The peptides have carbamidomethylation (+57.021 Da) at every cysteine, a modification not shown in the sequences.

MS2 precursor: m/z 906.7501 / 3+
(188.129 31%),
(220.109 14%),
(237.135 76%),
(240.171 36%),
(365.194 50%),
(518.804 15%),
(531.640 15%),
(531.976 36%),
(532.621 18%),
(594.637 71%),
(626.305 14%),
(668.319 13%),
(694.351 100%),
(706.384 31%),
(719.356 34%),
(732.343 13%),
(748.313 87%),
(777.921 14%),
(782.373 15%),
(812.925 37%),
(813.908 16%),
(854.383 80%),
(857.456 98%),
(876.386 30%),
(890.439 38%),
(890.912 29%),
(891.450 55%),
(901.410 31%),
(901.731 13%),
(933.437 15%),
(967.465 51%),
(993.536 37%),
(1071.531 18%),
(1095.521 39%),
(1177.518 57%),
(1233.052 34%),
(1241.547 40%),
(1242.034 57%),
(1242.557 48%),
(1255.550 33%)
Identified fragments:
b(2) 237.135
b(3) 365.194
b(11)^2 668.319
y(6) 694.351
b(12)^2 732.343
y(7) 854.383
b(14)^2 876.386
y(8) 967.465
y(9) 1095.521
y(19)^2 1177.518
y(20)-NH3^2 1233.052
y(20)^2 1241.547
y(10) 1255.550
Candidates, best first:
#1 VHQHQDRGETFQCQLCPFTSSR (prob. 0.90)
PTMs: only the fixed ones | Formula: C113H172N38O37S2 | Share of listed intensity explained: 40% | Bond coverage: 8 of 21 | Protein match: Zinc finger protein 827 (ZNF827, Q17R98) | Residues: 423-444 | Residues the ladder does not order: V1-H2, H4-F11, P17-R22

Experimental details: This sample is of Homo sapiens origin. Proteins were digested with trypsin. The data were collected using HCD fragmentation.